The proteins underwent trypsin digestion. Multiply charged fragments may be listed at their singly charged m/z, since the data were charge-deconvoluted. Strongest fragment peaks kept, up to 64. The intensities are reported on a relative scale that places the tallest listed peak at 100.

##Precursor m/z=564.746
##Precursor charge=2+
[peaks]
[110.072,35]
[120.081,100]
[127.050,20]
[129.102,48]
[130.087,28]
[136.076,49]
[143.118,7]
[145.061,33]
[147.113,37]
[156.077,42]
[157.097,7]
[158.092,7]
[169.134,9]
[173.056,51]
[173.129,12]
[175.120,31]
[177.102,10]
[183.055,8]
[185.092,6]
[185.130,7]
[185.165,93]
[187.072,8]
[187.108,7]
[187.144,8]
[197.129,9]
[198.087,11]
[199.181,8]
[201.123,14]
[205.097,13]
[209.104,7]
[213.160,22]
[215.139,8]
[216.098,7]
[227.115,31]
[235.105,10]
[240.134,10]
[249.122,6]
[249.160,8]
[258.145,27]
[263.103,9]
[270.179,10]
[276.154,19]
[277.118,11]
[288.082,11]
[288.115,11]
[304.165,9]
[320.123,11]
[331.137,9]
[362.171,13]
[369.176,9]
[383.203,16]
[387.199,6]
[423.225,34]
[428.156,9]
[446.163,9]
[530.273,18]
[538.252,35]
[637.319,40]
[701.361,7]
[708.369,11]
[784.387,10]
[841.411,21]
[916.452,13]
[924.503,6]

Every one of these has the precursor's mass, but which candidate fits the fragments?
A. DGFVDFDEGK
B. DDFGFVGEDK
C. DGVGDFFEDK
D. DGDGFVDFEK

(D)

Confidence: confident
Fragment assignments: 147.113: y1, 276.154: y2, 423.225: y3, 538.252: y4, 637.319: y5, 784.387: y6, 841.411: y7, 173.056: b2, 288.082: b3, 129.102: y1-H2O, 130.087: y1-NH3, 258.145: y2-H2O, 145.061: a2, 304.165: internal GFV, 320.123: internal DGF, 362.171: internal FVD, 120.081: imm. F